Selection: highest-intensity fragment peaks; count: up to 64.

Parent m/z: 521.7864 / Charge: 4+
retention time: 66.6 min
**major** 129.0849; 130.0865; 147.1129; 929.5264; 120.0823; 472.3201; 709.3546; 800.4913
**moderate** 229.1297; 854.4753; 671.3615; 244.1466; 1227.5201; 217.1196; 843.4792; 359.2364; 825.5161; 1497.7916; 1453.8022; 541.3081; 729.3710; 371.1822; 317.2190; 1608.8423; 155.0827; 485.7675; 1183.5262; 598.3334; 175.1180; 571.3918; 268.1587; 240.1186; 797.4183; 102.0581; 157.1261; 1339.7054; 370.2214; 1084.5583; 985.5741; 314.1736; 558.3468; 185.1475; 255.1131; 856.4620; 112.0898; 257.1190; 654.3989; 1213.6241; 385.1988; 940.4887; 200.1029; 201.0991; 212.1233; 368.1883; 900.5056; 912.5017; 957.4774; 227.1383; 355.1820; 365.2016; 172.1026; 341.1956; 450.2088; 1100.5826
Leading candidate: AGAQGVGRLDMVEDRLVGIK, probability 0.90
Theoretical neutral mass: 2083.1208 Da
Mass error: -2.1 ppm
Explained intensity: 17%
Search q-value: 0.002
From protein: Argininosuccinate synthase (argG, O85176)
Position in protein: 247-266
Protein's organism: Corynebacterium glutamicum
Peaks accounted for:
mz,ion
147.1129,y1
317.2190,y3
800.4913,y7
929.5264,y8
200.1029,b3
130.0865,y1-17
912.5017,y8-17

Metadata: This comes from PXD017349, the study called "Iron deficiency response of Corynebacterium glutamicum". Species of origin: Corynebacterium glutamicum ATCC 13032. Cells disrupted by bead beating; soluble proteins digested in solution with trypsin; ultrafiltered through a 10 kDa filter; nanoLC-MS/MS shotgun (DDA) and SWATH-MS on a TripleTOF 6600. The sample: strain: ATCC 13032; genotype: wild type; material: cells; medium: glucose minimal medium; time: late exponential phase; treatment: regular iron; dose: 36 µM iron. The proteins were cleaved with trypsin. Acquired on TripleTOF 6600.